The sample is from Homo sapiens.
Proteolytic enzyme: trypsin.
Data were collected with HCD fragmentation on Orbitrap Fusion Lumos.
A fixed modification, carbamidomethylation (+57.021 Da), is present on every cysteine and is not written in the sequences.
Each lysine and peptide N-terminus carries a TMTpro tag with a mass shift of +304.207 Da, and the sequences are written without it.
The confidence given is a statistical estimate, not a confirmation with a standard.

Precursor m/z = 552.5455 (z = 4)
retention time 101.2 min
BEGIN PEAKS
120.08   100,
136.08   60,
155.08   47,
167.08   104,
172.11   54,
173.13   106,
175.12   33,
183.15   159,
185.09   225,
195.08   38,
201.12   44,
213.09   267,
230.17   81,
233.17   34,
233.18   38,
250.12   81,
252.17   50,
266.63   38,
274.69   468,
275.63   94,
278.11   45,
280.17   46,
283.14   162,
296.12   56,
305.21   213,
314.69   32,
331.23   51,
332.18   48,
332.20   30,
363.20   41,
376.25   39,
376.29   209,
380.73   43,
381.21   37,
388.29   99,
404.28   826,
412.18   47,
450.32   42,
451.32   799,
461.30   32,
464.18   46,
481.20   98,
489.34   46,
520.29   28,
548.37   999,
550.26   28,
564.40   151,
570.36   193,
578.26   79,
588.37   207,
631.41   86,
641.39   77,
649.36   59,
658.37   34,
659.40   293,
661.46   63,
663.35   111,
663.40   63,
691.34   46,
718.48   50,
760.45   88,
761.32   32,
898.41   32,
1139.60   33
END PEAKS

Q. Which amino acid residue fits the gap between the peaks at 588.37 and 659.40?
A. With a residue mass of 71.04, alanine (A) matches the gap of 71.03.

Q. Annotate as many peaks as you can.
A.
| m/z | ion |
|---|---|
| 548.37 | y2 |
| 404.28 | b1 |
| 451.32 | y1 |
| 274.69 | y2^2 |
| 659.40 | b4 |
| 213.09 | internal PD |
| 185.09 | internal PS |
| 305.21 | intact tag |
| 376.29 | a1 |
| 588.37 | b3 |
| 570.36 | b3-H2O |
| 283.14 | internal PGQ |
| 167.08 | internal PS-H2O |
| 760.45 | y4 |
| 631.41 | a4 |
| 641.39 | b4-H2O |
| 663.40 | y3 |
| 155.08 | internal PG |
| 412.18 | internal PGQE |
| 380.73 | y4^2 |
| 1139.60 | b9-H3PO4 |
| 332.20 | y3^2 |

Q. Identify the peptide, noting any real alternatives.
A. VPSAPGQES(ph)PIPDPK [very strong]

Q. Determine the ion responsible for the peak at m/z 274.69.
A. m/z 274.69 = y2^2; the last 2 residues (PK), charge 2+.